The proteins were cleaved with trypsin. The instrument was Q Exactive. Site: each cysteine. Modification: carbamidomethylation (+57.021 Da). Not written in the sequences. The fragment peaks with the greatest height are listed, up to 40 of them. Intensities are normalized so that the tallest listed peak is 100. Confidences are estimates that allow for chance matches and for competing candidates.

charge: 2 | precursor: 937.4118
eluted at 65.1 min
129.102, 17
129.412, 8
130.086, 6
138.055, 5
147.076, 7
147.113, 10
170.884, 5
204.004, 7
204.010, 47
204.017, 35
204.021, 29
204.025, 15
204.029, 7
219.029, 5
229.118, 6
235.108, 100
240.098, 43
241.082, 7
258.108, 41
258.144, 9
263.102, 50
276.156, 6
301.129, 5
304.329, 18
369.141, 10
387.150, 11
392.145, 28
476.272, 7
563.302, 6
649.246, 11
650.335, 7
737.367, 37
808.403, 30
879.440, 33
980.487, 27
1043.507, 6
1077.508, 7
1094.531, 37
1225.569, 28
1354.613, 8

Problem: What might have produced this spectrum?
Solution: DFEQEMNTAASSSSLEK [99%]

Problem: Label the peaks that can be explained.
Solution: 129.10 [y(1)-18], 130.09 [y(1)-17], 147.11 [y(1)], 235.11 [a(2)], 240.10 [int EQ-18], 258.11 [int EQ], 258.14 [y(2)-18], 263.10 [b(2)], 276.16 [y(2)], 369.14 [int EQE-18], 387.15 [int EQE], 392.15 [b(3)], 476.27 [y(4)], 563.30 [y(5)], 649.25 [b(5)], 650.34 [y(6)], 737.37 [y(7)], 808.40 [y(8)], 879.44 [y(9)], 980.49 [y(10)], 1077.51 [y(11)-17], 1094.53 [y(11)], 1225.57 [y(12)], 1354.61 [y(13)]

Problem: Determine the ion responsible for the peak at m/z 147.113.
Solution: At m/z 147.113: y(1), corresponding to the last residue (K), charge 1+.

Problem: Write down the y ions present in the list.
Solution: y1, y2, y4, y5, y6, y7, y8, y9, y10, y11, y12 and y13.